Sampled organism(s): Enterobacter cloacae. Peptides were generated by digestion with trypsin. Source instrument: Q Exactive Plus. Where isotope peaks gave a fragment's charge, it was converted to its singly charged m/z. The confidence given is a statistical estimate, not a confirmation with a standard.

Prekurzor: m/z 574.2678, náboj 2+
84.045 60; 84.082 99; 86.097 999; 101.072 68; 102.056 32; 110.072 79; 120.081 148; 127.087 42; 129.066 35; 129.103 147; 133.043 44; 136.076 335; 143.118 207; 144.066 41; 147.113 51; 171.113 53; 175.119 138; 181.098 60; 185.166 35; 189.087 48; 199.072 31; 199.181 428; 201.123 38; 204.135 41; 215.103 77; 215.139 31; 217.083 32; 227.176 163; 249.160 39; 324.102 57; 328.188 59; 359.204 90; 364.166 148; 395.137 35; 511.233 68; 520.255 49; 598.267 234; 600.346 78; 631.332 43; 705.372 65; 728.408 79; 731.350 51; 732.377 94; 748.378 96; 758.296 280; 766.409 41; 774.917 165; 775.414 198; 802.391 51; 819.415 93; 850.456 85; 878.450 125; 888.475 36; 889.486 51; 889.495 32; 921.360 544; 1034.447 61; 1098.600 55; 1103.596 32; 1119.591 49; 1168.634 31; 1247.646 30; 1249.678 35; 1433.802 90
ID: LLYC[+57.0215]SFC[+57.0215]GK
ID confidence: 99%
Monoisotopic mass: 1146.5202 Da | Intensity explained: 56% | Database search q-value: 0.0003 | From protein: ATP-dependent Clp protease ATP-binding subunit ClpX (clpX, A0A7H8UL20) | Location: 12-20 | Neutral mass: 1146.521 Da
Peak labels:
86.097: imm. L/I
921.360: y7
199.181: a2
136.076: imm. Y
758.296: y6
598.267: y5
227.176: b2
120.081: imm. F
364.166: y3
129.103: y1-H2O
84.082: imm. K-NH3
511.233: y4
1034.447: y8
324.102: int YC[+57.0215]
147.113: y1
133.043: imm. C(cam)
204.135: y2
395.137: int C[+57.0215]SF